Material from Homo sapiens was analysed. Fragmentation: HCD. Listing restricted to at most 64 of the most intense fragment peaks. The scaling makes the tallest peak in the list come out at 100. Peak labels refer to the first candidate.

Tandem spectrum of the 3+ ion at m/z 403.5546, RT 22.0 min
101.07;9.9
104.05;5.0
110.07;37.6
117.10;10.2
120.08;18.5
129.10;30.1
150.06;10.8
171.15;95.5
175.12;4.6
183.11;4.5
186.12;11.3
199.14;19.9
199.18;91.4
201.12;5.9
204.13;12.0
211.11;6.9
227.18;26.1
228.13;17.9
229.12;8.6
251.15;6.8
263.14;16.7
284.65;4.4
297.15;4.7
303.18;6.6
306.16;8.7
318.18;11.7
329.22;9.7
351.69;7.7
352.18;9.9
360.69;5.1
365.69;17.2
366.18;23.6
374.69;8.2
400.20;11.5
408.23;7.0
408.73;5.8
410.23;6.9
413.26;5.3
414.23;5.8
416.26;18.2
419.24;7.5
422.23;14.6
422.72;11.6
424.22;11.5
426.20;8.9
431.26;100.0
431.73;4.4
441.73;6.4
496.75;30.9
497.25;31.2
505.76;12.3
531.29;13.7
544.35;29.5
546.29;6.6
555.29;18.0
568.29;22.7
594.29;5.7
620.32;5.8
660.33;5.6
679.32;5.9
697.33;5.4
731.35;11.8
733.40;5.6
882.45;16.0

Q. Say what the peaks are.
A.
y1	150.06
y2	263.14
y3	400.20
y5	568.29
y5^2+	284.65
y6	697.33
y8	882.45
y8^2+	441.73
y9^2+	505.76
y10^2+	555.29
b2	199.14
y6-H2O	679.32
y9-H2O^2+	496.75
y9-NH3^2+	497.25
y10-H2O^2+	546.29
a2	171.15
internal PAH	306.16
internal PAHL	419.24
Q immonium	101.07
M immonium	104.05
H immonium	110.07

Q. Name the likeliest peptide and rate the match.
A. VVQGKEPAHLM
Probability: 0.99